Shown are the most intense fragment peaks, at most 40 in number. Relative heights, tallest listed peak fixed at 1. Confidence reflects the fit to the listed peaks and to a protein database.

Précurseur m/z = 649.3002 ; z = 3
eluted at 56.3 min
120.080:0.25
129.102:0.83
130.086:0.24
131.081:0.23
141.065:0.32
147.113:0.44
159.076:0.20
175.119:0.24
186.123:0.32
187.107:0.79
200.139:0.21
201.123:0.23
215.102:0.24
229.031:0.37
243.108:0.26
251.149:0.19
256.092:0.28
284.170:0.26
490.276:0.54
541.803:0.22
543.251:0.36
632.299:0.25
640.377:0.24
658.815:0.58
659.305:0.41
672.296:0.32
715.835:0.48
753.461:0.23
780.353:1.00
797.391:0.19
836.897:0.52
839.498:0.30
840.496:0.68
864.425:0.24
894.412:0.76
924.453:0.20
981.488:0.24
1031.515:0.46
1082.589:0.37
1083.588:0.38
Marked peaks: 490.276 y4 | 658.815 y11++ | 715.835 y12++ | 780.353 y13++ | 836.897 y14++ | 894.412 y15++ | 159.076 b2 | 141.065 b2-H2O | 256.092 b3-H2O | 131.081 a2 | 120.080 imm(F)
Peptide call: GTDLENPREAEEDARPF (high)
Mods: none
Elemental formula: C81H124N24O32
Mass error: -1.3 ppm
Explained intensity: 35%
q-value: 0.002
Organism: Homo sapiens
Precursor neutral mass: 1944.879 Da
Stretches of unproven order: G1-T2, P7-D13, A14-F17

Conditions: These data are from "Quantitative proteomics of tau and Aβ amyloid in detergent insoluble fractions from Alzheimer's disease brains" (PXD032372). The sample material stems from Homo sapiens. Sample conditions: material: frontal cortex; clinical group: Alzheimer's disease. The protease here was trypsin. The instrument was Orbitrap Eclipse, and the fragmentation method was HCD.